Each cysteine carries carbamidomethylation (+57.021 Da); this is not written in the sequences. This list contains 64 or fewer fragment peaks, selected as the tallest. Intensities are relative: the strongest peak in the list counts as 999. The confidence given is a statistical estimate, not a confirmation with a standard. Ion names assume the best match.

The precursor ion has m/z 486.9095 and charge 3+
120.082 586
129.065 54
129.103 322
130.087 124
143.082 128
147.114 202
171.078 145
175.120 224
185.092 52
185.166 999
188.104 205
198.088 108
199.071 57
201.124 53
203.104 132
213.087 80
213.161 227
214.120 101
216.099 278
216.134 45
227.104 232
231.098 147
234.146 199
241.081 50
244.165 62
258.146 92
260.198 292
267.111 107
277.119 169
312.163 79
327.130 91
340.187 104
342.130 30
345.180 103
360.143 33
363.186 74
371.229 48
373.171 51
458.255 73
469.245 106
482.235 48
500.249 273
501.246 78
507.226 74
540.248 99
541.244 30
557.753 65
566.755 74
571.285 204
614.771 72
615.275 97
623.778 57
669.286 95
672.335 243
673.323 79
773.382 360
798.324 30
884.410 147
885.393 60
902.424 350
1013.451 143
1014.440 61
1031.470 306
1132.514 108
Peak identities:
| m/z | ion |
|---|---|
| 147.114 | y1 +K |
| 234.146 | y2 +S |
| 363.186 | y3 +E |
| 500.249 | y4 +H |
| 571.285 | y5 +A |
| 672.335 | y6 +T |
| 773.382 | y7 +T |
| 902.424 | y8 +E |
| 1031.470 | y9 +E |
| 1132.514 | y10 +T |
| 566.755 | y10++ |
| 623.778 | y11++ +N |
| 673.323 | y12++ +V |
| 213.161 | b2 +IV |
| 129.103 | y1-H2O |
| 130.087 | y1-NH3 |
| 216.134 | y2-H2O |
| 345.180 | y3-H2O |
| 482.235 | y4-H2O |
| 884.410 | y8-H2O |
| 885.393 | y8-NH3 |
| 1013.451 | y9-H2O |
| 1014.440 | y9-NH3 |
| 507.226 | y9-H2O++ |
| 557.753 | y10-H2O++ |
| 614.771 | y11-H2O++ |
| 615.275 | y11-NH3++ |
| 185.166 | a2 |
| 185.092 | int. TT-H2O |
| 188.104 | int. NT-CO |
| 198.088 | int. NT-H2O |
| 203.104 | int. TT |
| 213.087 | int. TE-H2O |
| 214.120 | int. VN |
| 216.099 | int. NT |
| 231.098 | int. TE |
| 267.111 | int. HE |
| 342.130 | int. TEE-H2O |
| 360.143 | int. TEE |
Sequences that fit:
1. IVNTEETTAHESK, 0.99
Elemental formula: C60H99N17O25; Monoisotopic mass: 1457.6998 Da; Mass error: +4.7 ppm; Bond coverage: 12 of 12; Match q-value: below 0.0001; Observed mass: 1457.707 Da; Residues the ladder does not order: none

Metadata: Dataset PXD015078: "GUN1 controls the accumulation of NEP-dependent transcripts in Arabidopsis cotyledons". Material from Arabidopsis thaliana was analysed. Recorded for this sample: strain: Col-0; genotype: wild type; material: seedlings (cotyledons); treatment: lincomycin; time: 6 days after sowing; extract: soluble protein fraction. The protein sample was treated with trypsin for digestion. Measurements were performed with Q Exactive as the instrument.